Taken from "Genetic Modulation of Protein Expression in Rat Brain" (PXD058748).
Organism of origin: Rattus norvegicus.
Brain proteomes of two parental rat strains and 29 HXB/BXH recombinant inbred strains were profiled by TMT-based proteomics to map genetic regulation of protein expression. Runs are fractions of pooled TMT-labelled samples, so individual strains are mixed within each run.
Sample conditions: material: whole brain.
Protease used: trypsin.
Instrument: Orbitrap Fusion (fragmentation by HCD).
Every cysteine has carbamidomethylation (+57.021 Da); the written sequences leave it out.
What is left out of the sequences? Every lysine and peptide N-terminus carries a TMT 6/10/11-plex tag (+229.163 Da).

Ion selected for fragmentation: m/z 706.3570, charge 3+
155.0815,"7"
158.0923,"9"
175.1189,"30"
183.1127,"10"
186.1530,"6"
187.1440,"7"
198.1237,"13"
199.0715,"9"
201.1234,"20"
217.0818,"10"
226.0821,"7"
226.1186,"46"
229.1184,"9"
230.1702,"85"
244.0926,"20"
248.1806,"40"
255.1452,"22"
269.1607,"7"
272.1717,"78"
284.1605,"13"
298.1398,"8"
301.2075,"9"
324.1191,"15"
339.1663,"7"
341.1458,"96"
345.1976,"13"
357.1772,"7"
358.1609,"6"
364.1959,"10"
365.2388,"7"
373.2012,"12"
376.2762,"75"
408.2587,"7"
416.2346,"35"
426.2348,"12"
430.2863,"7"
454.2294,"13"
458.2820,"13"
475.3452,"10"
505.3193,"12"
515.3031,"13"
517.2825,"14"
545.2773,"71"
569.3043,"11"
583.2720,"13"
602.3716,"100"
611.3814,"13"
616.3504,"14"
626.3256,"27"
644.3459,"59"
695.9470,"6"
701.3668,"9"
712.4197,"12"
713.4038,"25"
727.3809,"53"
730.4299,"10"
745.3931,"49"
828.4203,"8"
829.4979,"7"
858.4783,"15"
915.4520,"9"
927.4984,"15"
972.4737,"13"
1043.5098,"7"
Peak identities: y1 175.1189 | y2 272.1717 | y5 569.3043 | y6 626.3256 | y8 828.4203 | y9 915.4520 | y10 972.4737 | y11 1043.5098 | b1 301.2075 | b2 416.2346 | b3 545.2773 | b4 644.3459 | b5 745.3931 | b6 858.4783 | y1-NH3 158.0923 | y2-NH3 255.1452 | b7-H2O 927.4984 | a3 517.2825 | a4 616.3504 | internal GPA 226.1186 | internal PAE 298.1398 | internal TTGP 357.1772 | intact tag 230.1702
Call: ADEVTLSEAGSTTGPAEPR
Confidence: secure, 99%
Also possible: none
Modifications: only the fixed ones
Formula: C85[13C]4H146N23[15N]O35
Error: +0.2 ppm
Intensity explained: 46%
Protein: Paralemmin-1 (Palm, Q920Q0)
Position in protein: 238-256
Taxon: Rattus norvegicus
Observed mass: 2116.049 Da
Residues whose order the peaks leave open: S7-E8, P15-E17